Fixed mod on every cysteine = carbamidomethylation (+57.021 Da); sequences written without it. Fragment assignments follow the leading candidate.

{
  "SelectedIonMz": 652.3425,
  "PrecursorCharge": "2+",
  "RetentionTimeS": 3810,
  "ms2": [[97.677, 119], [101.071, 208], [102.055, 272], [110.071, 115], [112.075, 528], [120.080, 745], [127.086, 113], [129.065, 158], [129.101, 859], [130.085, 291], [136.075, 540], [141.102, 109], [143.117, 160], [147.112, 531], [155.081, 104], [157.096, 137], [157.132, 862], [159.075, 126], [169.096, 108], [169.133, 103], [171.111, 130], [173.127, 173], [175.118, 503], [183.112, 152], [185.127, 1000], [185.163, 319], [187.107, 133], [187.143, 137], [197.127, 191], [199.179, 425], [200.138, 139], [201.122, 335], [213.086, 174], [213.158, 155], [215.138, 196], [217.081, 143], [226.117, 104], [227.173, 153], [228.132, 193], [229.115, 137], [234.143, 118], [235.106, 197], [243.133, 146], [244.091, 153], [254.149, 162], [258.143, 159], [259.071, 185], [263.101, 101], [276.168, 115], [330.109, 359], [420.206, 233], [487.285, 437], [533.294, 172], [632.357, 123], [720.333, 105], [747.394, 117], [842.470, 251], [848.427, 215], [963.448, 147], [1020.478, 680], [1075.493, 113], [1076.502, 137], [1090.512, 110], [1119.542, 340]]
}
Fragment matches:
b2+ 185.127
a2+ 157.132
y1-H2O+ 129.101
y10+ 1020.478
y1+ 147.112
y11+ 1119.542
y1-NH3+ 130.085
imm. E 102.055
y4+ 420.206
y8+ 848.427
y5+ 533.294
y2-H2O+ 258.143
y9+ 963.448
y6+ 632.357
y7+ 747.394
Potential peptides:
  ALVGDTDVISGEK 99%
Mods: none
Molecular formula: C55H94N14O22
Calculated monoisotopic mass: 1302.6667 Da
Precursor mass error: +2.9 ppm
Explained intensity: 38%
Bond coverage: 9 of 12
Precursor neutral mass: 1302.670 Da
Order taken from the database: A1-L2, S10-E12

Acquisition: Proteins were proteolysed with trypsin. Note that the data were acquired on Q Exactive Plus with HCD fragmentation.